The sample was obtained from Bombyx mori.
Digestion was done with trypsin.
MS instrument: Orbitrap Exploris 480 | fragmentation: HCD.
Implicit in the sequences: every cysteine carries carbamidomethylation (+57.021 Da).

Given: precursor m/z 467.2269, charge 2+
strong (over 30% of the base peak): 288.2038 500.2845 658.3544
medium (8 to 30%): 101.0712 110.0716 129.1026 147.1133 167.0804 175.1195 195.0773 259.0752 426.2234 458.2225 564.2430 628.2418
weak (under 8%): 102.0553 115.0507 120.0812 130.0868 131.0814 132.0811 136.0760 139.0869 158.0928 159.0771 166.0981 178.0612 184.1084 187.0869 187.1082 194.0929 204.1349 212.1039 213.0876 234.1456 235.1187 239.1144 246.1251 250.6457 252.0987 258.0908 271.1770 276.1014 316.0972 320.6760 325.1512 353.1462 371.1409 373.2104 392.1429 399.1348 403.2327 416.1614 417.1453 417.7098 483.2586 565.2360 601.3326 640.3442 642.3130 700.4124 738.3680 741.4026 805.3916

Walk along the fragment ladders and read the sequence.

The precursor sits at m/z 467.2269 with charge 2+, so the neutral mass is 932.439 Da.

y ions: C-terminus first, starting mass water plus a proton (19.018):
y1 175.1195: +156.1017 = R
y2 288.2038: +113.0843 = L/I
y3 403.2327: +115.0289 = D
y4 500.2845: +97.0518 = P
y5 601.3326: +101.0481 = T
y6 658.3544: +57.0218 = G
y7 805.3916: +147.0372 = M(+15.99)
Last y ion to MH+: 128.05 = Q

The peptide assignment is QM(+15.99)GTPDIR, for which the calculated mass is 932.439 Da. Telling L from I takes more than these masses.

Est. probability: 0.99
Assignments: 101.07: a1, 131.08: int. GT-CO, 158.09: y1-NH3, 159.08: int. GT, 175.12: y1, 212.10: b2-CH4SO, 213.09: int. PD, 250.65: y4^2+, 258.09: b2-H2O, 259.08: b2-NH3, 271.18: y2-NH3, 276.10: b2, 288.20: y2, 316.10: b3-NH3, 320.68: y6-H2O^2+, 403.23: y3, 416.16: b4-H2O, 417.15: b4-NH3, 458.22: parent-H2O^2+, 483.26: y4-NH3, 500.28: y4, 601.33: y5, 628.24: b6-H2O, 640.34: y6-H2O, 658.35: y6, 805.39: y7